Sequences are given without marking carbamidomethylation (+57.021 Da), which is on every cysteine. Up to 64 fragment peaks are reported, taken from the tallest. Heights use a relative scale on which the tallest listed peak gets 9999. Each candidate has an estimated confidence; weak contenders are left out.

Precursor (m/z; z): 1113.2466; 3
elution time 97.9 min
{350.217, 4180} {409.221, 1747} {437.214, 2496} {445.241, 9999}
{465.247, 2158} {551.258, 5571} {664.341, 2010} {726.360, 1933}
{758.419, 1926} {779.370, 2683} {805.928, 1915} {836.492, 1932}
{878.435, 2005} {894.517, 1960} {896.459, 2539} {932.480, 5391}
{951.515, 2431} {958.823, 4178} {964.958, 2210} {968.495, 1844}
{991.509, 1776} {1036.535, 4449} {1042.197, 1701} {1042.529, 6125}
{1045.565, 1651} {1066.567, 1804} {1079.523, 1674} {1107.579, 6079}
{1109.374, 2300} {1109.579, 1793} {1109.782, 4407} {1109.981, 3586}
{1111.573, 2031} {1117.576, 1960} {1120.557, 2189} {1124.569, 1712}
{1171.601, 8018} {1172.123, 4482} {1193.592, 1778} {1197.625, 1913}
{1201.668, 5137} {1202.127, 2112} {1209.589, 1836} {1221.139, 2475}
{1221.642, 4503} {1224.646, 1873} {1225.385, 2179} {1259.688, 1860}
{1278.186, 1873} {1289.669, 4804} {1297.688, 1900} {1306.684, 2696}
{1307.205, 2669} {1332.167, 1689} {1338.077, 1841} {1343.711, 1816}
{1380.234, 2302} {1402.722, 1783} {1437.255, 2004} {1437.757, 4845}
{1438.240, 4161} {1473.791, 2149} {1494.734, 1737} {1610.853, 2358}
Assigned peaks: y5 (445.241), y11 (1117.576), y13 (1289.669), y15 (1473.791), y16 (1610.853), y16++ (805.928), y23++ (1171.601), y24++ (1221.139), y30+++ (1042.197), b3 (350.217), b4 (465.247), b6 (726.360), b8 (896.459), b10 (1124.569), b17++ (932.480), y26-NH3++ (1297.688), b26-H2O++ (1380.234), b27-H2O++ (1437.757), b27-NH3++ (1438.240), internal TVHA (409.221), y30+++ M+1 (1042.529), y24++ M+1 (1221.642)
Call: VIHDNFGIVEGLMTTVHAITATQKTVDGPSGK picked at isotope +1 (prob. 90%)
Modifications: none | Elemental formula: C146H238N40O47S | Taxon: Homo sapiens | Order not fixed by the main ion series: V1-I2, N5-F6, G7-I8, G11-V16, A18-I19, T20-A21, T22-D27, G28-K32

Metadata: Species: Homo sapiens. Recorded for this sample: material: lung tissue; clinical group: lung adenocarcinoma tumor; method: nanoLC-MS/MS, Q Exactive Plus, data-dependent, label-free. Protease used: trypsin. The spectra were recorded with HCD fragmentation.